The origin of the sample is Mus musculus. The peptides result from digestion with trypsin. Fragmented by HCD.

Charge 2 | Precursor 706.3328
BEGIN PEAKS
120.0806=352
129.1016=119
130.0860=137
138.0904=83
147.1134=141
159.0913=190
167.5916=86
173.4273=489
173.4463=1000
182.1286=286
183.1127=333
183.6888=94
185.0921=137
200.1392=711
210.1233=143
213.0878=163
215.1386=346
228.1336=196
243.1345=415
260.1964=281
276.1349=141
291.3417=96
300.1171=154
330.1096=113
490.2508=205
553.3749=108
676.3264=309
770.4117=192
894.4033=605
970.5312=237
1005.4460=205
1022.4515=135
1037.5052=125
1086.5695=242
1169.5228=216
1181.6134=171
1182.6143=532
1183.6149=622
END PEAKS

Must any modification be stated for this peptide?
None to report.

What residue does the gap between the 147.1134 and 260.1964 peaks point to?
The residue matching the gap of 113.0830 is leucine or isoleucine (L/I), residue mass 113.0841.

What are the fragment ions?
ion	m/z
F immonium	120.0806
y1-H2O	129.1016
y1-NH3	130.0860
y1	147.1134
W immonium	159.0913
a2	215.1386
b2	243.1345
y2	260.1964
y4	490.2508
y5	676.3264
y7	894.4033
y8-NH3	1005.4460
y8	1022.4515
y9	1169.5228

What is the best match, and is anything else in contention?
LEFQSMWDDLK - confident

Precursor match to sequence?
By calculation the m/z is 706.3318, which means an error of +1.5 ppm.